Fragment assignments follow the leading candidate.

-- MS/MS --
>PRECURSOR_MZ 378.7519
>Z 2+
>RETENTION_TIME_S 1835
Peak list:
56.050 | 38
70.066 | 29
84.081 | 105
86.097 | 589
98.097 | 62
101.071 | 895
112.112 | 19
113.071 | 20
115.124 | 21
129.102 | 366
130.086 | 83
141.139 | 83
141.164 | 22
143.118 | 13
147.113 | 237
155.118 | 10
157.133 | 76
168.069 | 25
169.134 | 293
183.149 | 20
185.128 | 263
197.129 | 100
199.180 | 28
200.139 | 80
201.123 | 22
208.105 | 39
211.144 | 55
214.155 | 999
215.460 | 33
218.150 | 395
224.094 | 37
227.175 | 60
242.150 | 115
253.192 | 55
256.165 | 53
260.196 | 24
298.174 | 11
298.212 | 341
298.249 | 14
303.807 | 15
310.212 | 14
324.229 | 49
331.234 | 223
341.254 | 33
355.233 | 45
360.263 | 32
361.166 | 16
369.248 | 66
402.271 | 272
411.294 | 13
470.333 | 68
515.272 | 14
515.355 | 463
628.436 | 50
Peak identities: 147.113 [y1], 218.150 [y2], 331.234 [y3], 402.271 [y4], 515.355 [y5], 628.436 [y6], 242.150 [b2], 355.233 [b3], 129.102 [y1-18], 130.086 [y1-17], 200.139 [y2-18], 201.123 [y2-17], 101.071 [a1], 214.155 [a2], 157.133 [int. LA-28], 185.128 [int. LA], 199.180 [int. LL-28], 227.175 [int. LL], 256.165 [int. ALA], 298.212 [int. LLA], 369.248 [int. LALA], 411.294 [int. LLAL], 84.081 [immonium K-17], 86.097 [immonium L/I]
Interpretation: [Carbamidomethyl]-ALLALAK (90%)
Mods: carbamidomethylation on the N-terminus
Explained intensity: 82%
Bonds covered: 6 of 6
Residues the ladder does not order: none

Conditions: Species: Mus musculus. Enzymatic digestion was performed using trypsin. Measurements were performed with Q Exactive HF as the instrument.